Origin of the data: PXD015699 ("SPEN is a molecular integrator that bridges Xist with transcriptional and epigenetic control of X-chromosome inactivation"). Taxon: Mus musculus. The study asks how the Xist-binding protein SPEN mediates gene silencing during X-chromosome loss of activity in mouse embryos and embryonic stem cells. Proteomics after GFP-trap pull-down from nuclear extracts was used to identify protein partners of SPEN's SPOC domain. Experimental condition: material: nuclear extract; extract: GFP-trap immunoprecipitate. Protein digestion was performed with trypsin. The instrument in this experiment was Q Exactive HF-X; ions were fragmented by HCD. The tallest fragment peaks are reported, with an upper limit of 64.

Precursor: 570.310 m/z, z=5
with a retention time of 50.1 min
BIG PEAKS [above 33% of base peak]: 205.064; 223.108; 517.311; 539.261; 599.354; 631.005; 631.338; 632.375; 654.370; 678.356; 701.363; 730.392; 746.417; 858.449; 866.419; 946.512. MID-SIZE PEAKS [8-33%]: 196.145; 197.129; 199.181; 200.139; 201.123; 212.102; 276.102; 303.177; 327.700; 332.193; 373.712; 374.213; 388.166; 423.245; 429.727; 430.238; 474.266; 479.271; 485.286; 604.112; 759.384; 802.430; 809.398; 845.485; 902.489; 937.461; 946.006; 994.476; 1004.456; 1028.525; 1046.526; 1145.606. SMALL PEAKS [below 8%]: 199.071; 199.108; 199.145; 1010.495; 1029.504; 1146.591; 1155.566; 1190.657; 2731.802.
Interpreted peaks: 201.123 (a2), 332.193 (y3), 373.712 (y7^2), 423.245 (y8^2), 429.727 (b7^2), 485.286 (internal SLQR), 517.311 (y5), 599.354 (b5), 631.005 (y17^3), 631.338 (y17^3+i), 678.356 (b12-NH3^2), 730.392 (b6), 746.417 (y7), 802.430 (y14^2), 845.485 (y8), 858.449 (b7), 902.489 (y16^2), 946.006 (y17^2), 946.512 (y17^2+i), 1190.657 (y11)
Potential peptides:
* VERLTMQVSSLQREPFTVTQGKGQK	highly likely, 90%
Theoretical neutral mass: 2846.5073 Da | Matched intensity: 50% | Cleavages seen: 11 of 24 | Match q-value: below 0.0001 | From protein: Protein DEK (Dek, Q7TNV0) | Protein's organism: Mus musculus | Measured neutral mass: 2846.514 Da
Probable co-eluting peptide: M(+15.99)GAGMGFGLER [z=2] - 205.064 (b2), 276.102 (b3), 474.266 (y4), 809.398 (y7), 866.419 (y8), 937.461 (y9), 994.476 (y10)